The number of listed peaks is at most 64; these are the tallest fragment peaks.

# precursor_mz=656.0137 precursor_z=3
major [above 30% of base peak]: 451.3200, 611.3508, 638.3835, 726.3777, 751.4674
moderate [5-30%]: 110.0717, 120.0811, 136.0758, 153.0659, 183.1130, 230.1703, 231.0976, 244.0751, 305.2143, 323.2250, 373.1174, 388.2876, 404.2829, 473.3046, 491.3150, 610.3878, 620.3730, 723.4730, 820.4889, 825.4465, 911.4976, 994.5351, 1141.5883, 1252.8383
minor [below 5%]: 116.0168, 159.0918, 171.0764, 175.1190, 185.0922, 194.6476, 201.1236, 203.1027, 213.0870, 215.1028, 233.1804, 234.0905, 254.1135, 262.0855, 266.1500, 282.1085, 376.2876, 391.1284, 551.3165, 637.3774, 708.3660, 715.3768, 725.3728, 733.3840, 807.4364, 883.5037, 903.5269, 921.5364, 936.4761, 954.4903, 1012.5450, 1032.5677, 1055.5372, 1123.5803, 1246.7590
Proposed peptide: (tmtpro)-VSFIC(cam)TEVDC(cam)K(tmtpro) [99%]
Mods: a TMTpro tag on the N-terminus, carbamidomethylation on C5, carbamidomethylation on C10 and a TMTpro tag on K11 | Precursor error: -0.2 ppm | Cleavages seen: 10 of 10 | Source protein: Fermitin family homolog 2 isoform X1 (FERMT2, A0A9F5IML7) | Location: 652-662
Peak labels: 120.0811 immonium F, 203.1027 internal-TE-CO, 213.0870 internal-TE-H2O, 215.1028 internal-VD, 231.0976 internal-TE, 234.0905 internal-C(cam)T-CO, 244.0751 internal-C(cam)T-H2O, 262.0855 internal-C(cam)T, 305.2143 tag ion, 373.1174 internal-C(cam)TE-H2O, 376.2876 a1, 391.1284 internal-C(cam)TE, 404.2829 b1, 451.3200 y1, 473.3046 b2-H2O, 491.3150 b2, 610.3878 a3, 611.3508 y2, 620.3730 b3-H2O, 638.3835 b3, 708.3660 y3-H2O, 723.4730 a4, 726.3777 y3, 751.4674 b4, 807.4364 y4-H2O, 825.4465 y4, 883.5037 a5, 911.4976 b5, 936.4761 y5-H2O, 954.4903 y5, 994.5351 b6-H2O, 1012.5450 b6, 1055.5372 y6, 1123.5803 b7-H2O, 1141.5883 b7

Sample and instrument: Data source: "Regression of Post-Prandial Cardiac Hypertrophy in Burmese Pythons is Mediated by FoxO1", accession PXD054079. Source species: Python bivittatus. The proteins underwent trypsin digestion. The spectra were recorded on Q Exactive HF-X. Multiply charged fragments may be listed at their singly charged m/z, since the data were charge-deconvoluted.